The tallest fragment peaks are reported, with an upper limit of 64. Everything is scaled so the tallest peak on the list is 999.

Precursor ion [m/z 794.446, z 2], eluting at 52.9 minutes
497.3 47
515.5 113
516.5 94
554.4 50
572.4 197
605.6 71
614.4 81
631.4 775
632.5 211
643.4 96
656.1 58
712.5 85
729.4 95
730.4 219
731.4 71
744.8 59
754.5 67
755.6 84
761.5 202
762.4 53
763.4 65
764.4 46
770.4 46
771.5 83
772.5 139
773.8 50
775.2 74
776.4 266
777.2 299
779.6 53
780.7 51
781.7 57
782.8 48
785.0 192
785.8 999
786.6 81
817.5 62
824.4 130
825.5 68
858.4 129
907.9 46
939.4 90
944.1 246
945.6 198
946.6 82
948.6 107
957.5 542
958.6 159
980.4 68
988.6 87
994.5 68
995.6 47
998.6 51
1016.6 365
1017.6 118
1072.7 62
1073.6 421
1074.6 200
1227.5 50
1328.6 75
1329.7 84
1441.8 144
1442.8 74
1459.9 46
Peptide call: RLVFDVSQAGPGTLK, high
Elemental formula: C71H118N20O21
Calculated mass: 1586.8780 Da
Bond coverage: 9 of 14
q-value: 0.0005
Neutral mass: 1586.877 Da
Stretches of unproven order: R1-F4, P11-T13
Peaks accounted for:
497.3 47 y5-H2O
515.5 113 y5
516.5 94 unassigned
554.4 50 y6-H2O
572.4 197 y6
605.6 71 unassigned
614.4 81 b5-NH3 or b12²⁺
631.4 775 b5
632.5 211 b5 iso1
643.4 96 y7
656.1 58 unassigned
712.5 85 b6-H2O
729.4 95 unassigned
730.4 219 b6
731.4 71 b6 iso1
744.8 59 unassigned
754.5 67 y8-NH3
755.6 84 unassigned
761.5 202 unassigned
762.4 53 unassigned
763.4 65 unassigned
764.4 46 unassigned
770.4 46 unassigned
771.5 83 y8
772.5 139 unassigned
773.8 50 unassigned
775.2 74 unassigned
776.4 266 unassigned
777.2 299 unassigned
779.6 53 unassigned
780.7 51 unassigned
781.7 57 unassigned
782.8 48 unassigned
785.0 192 unassigned
785.8 999 parent-H2O²⁺
786.6 81 unassigned
817.5 62 b7
824.4 130 unassigned
825.5 68 unassigned
858.4 129 y9
907.9 46 unassigned
939.4 90 unassigned
944.1 246 unassigned
945.6 198 b8
946.6 82 b8 iso1
948.6 107 unassigned
957.5 542 y10
958.6 159 y10 iso1
980.4 68 unassigned
988.6 87 a9
994.5 68 unassigned
995.6 47 unassigned
998.6 51 b9-H2O
1016.6 365 b9
1017.6 118 b9 iso1
1072.7 62 y11
1073.6 421 b10
1074.6 200 b10 iso1
1227.5 50 unassigned
1328.6 75 b13
1329.7 84 unassigned
1441.8 144 b14
1442.8 74 b14 iso1
1459.9 46 unassigned

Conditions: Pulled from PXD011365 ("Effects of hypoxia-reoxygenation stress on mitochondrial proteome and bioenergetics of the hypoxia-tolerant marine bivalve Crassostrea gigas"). The sample was obtained from Magallana gigas. The sample: material: gill mitochondria. Cleaved with trypsin. Fragmented by CID. Low-resolution MS/MS; allow 0.5 m/z on fragment masses.